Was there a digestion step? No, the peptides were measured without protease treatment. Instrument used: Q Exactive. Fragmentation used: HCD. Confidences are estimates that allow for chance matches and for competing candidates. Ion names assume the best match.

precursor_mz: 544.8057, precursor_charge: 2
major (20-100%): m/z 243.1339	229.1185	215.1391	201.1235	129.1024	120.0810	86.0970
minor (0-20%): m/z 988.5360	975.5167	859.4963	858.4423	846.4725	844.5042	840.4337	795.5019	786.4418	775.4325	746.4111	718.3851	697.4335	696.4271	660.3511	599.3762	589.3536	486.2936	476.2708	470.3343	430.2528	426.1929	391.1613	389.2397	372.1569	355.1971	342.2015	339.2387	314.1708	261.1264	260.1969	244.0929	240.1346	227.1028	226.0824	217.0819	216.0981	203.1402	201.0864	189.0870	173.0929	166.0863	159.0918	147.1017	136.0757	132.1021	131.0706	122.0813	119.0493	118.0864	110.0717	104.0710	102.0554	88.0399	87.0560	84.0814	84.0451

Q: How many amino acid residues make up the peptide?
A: 9 residues in total.

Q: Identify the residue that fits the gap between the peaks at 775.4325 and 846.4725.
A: The interval measures 71.0400 and matches alanine (A), residue mass 71.0371.

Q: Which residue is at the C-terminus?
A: Leucine or isoleucine (L/I)

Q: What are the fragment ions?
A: 132.1021 = y1 +L; 260.1969 = y2 +K; 389.2397 = y3 +E; 476.2708 = y4 +S; 589.3536 = y5 +I; 775.4325 = y6 +W; 846.4725 = y7 +A; 975.5167 = y8 +E; 243.1339 = b2 +IE; 314.1708 = b3 +A; 215.1391 = a2; 84.0451 = immonium E-H2O; 84.0814 = immonium K-NH3; 86.0970 = immonium L/I; 102.0554 = immonium E; 159.0918 = immonium W

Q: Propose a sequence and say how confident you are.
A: {"IEAWISEKL": "very strong, 99%"}
Probable second peptide in the scan: NEFPEPIKL [z=2] - 244.0929 = b2; 391.1613 = b3; 470.3343 = y4; 599.3762 = y5; 696.4271 = y6